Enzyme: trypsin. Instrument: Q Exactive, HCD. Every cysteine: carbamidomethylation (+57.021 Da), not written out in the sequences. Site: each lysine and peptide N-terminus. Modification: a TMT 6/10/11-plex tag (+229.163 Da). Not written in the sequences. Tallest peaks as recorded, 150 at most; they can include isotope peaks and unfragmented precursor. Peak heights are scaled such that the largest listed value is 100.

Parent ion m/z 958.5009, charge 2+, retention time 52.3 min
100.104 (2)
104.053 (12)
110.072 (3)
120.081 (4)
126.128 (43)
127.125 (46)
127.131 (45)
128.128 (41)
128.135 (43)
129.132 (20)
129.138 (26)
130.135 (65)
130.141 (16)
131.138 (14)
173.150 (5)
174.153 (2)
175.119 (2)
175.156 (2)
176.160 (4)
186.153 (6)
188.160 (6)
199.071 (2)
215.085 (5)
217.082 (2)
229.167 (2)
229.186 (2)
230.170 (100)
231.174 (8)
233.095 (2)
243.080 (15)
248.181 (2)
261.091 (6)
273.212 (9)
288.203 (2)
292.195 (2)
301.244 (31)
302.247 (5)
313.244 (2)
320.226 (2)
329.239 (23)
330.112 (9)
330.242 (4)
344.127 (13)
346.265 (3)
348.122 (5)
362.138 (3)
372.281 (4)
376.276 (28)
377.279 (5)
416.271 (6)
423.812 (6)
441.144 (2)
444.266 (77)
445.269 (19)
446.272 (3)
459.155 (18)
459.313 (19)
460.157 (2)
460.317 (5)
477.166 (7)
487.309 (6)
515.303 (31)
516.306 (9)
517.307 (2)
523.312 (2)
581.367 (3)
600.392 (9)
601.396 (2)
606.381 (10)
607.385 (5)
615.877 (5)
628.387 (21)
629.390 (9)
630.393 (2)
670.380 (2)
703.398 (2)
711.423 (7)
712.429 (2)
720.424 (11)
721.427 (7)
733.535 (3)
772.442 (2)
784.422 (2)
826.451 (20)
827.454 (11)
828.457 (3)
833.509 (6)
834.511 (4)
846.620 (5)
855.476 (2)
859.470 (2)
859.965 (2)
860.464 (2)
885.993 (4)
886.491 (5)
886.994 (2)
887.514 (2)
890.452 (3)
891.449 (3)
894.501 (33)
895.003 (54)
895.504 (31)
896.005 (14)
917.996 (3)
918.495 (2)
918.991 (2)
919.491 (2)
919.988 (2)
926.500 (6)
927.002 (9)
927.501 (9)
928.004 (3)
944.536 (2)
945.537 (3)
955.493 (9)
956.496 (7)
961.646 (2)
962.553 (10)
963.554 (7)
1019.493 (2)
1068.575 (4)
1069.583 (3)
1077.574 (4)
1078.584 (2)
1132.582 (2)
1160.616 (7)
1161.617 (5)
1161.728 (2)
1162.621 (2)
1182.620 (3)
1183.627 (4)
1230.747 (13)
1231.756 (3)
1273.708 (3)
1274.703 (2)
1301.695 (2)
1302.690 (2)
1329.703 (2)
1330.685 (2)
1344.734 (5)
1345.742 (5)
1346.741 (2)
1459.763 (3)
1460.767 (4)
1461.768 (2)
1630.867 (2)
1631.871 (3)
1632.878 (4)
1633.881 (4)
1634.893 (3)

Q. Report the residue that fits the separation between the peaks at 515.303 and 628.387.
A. The gap equals 113.084 and corresponds to leucine or isoleucine (L/I), which has a residue mass of 113.084.

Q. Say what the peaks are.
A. 376.28 y1 +K | 523.31 y2 +M(ox) | 670.38 y3 +F | 784.42 y4 +N | 329.24 b1 +V | 444.27 b2 +D | 515.30 b3 +A | 628.39 b4 +L | 890.45 b6 +M(ox)D | 1019.49 b7 +E | 1132.58 b8 +I | 459.31 y2-CH4SO | 606.38 y3-CH4SO | 720.42 y4-CH4SO | 833.51 y5-CH4SO | 962.55 y6-CH4SO | 1077.57 y7-CH4SO | 711.42 b5-CH4SO | 826.45 b6-CH4SO | 955.49 b7-CH4SO | 1068.58 b8-CH4SO | 1182.62 b9-CH4SO | 301.24 a1 | 416.27 a2 | 487.31 a3 | 600.39 a4 | 926.50 parent-CH4SO++ | 104.05 imm. M | 120.08 imm. F | 230.17 cleaved tag | 126.13 reporter | 127.13 reporter | 127.13 reporter | 128.13 reporter | 128.14 reporter | 129.13 reporter | 129.14 reporter | 130.14 reporter | 130.14 reporter | 131.14 reporter | 231.17 cleaved tag isotope | 302.25 a1 isotope | 330.24 b1 isotope | 377.28 y1 isotope | 445.27 b2 isotope | 446.27 b2 2nd isotope | 460.32 y2-CH4SO isotope | 516.31 b3 isotope | 517.31 b3 2nd isotope | 601.40 a4 isotope | 607.39 y3-CH4SO isotope | 629.39 b4 isotope | 630.39 b4 2nd isotope | 712.43 b5-CH4SO isotope | 721.43 y4-CH4SO isotope | 827.45 b6-CH4SO isotope | 828.46 b6-CH4SO 2nd isotope | 834.51 y5-CH4SO isotope | 891.45 b6 isotope | 927.00 parent-CH4SO++ isotope | 927.50 parent-CH4SO++ 2nd isotope | 928.00 parent-CH4SO++ 3rd isotope | 956.50 b7-CH4SO isotope | 963.55 y6-CH4SO isotope | 1069.58 b8-CH4SO isotope | 1078.58 y7-CH4SO isotope | 1183.63 b9-CH4SO isotope

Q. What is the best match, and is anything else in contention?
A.
#1 VDALM(ox)DEINFM(ox)K [high, 99%]

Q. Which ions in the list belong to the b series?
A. b1, b2, b3, b4, b6, b7 and b8.

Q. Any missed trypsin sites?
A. None.